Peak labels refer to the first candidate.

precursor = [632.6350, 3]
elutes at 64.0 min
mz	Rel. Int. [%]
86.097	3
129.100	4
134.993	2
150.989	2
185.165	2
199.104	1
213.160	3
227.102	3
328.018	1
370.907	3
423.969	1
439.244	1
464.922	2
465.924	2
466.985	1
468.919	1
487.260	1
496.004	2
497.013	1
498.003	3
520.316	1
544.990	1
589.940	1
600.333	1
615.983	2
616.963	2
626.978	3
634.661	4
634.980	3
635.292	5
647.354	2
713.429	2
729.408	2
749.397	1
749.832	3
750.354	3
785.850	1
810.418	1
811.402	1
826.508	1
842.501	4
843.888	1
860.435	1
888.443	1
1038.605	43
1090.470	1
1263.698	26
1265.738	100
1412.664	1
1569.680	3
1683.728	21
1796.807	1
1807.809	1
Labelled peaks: 86.097 imm L/I; 185.165 a2; 213.160 b2; 749.832 y12++; 1569.680 y13; 1683.728 y14; 1796.807 y15
Top hit: VLNAFDDAETRDTWSR - high
Theoretical neutral mass: 1894.8810 Da | Share of listed intensity explained: 13% | Cleavages seen: 4 of 15 | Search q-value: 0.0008

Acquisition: In terms of species, the sample is from Pseudomonas fluorescens. Cultures grown 24 h in BHI broth, pelleted; whole-cell lysates urea-denatured, cysteines alkylated with iodoacetamide, trypsin digested; nanoLC-MS/MS on TripleTOF 6600 with information-dependent acquisition, ProteinPilot search against UniProt P. fluorescens. The sample: material: cells; medium: BHI broth; time: 24 h growth; extract: whole-cell lysate, tryptic digest. Proteins were subjected to digestion with trypsin. The mass spectrometer used for acquisition was TripleTOF 6600.